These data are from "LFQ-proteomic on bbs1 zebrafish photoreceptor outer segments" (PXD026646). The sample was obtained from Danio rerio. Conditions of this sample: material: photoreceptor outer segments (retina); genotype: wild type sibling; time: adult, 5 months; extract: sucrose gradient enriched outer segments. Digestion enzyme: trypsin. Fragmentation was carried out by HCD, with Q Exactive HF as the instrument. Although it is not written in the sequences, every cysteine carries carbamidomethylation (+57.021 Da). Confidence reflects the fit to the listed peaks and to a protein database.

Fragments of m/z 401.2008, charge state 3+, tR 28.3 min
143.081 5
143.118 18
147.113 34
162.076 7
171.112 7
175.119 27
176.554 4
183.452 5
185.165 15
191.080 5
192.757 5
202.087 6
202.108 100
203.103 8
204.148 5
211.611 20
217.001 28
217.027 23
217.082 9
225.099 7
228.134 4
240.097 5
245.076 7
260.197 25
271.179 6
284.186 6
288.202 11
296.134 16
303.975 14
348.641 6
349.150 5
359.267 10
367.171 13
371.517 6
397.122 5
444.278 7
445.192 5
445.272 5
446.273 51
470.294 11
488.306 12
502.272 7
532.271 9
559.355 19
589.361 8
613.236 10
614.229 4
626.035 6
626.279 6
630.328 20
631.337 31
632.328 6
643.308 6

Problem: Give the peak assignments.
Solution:
ion	m/z
y1+	147.113
y2+	260.197
b3+	296.134
b7-H2O++	348.641
y3+	359.267
b4+	367.171
internal DTEV	445.192
y4-H2O+	470.294
y4+	488.306
y5+	589.361
b6+	613.236

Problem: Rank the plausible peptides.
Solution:
1. ASHAMDTEVIK | 99%

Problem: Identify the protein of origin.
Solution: AP-2 complex subunit alpha (ap2a1, A0AB32TP30), residues 898 to 908.

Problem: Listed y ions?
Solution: y1, y2, y3, y4 and y5.

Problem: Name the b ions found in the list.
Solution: b3, b4 and b6.

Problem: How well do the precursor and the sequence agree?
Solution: That is an error of -0.3 ppm, since the calculated m/z is 401.2009.